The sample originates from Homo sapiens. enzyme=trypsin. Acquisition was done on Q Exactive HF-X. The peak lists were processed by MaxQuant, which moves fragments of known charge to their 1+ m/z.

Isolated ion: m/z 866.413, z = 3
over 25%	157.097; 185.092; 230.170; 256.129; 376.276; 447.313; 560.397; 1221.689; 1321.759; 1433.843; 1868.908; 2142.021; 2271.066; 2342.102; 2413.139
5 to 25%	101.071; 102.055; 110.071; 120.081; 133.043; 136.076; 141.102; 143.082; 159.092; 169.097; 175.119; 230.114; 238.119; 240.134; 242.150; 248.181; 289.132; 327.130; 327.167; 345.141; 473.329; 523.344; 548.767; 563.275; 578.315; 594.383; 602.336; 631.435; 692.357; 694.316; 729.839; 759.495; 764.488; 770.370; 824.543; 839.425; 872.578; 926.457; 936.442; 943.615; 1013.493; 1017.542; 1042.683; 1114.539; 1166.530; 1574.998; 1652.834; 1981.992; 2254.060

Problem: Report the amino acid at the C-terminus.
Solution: It is arginine (R).

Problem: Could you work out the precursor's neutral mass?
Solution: Neutral mass = 3 × (m/z − 1.00728) = 2596.217 Da.

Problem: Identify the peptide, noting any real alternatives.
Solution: SPAAEC(cam)LSEK(tmt)ETEELMAWMR
Posterior probability: 99%
Also possible: none

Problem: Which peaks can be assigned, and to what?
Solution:
102.06 imm(E)
133.04 imm(C(cam))
141.10 int(PA-CO)
143.08 int(AA)
157.10 a2
159.09 imm(W)
169.10 int(PA)
175.12 y1
185.09 b2
230.17 cleaved tag
238.12 b3-H2O
240.13 int(PAA)
256.13 b3
289.13 y2-NH3
327.17 b4
563.28 y4
694.32 y5
936.44 y7
1166.53 y9
1652.83 y11
1868.91 y13
1981.99 y14
2142.02 y15
2271.07 y16
2342.10 y17
2413.14 y18

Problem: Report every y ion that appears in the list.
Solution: y1, y4, y5, y7, y9, y11, y13, y14, y15, y16, y17 and y18.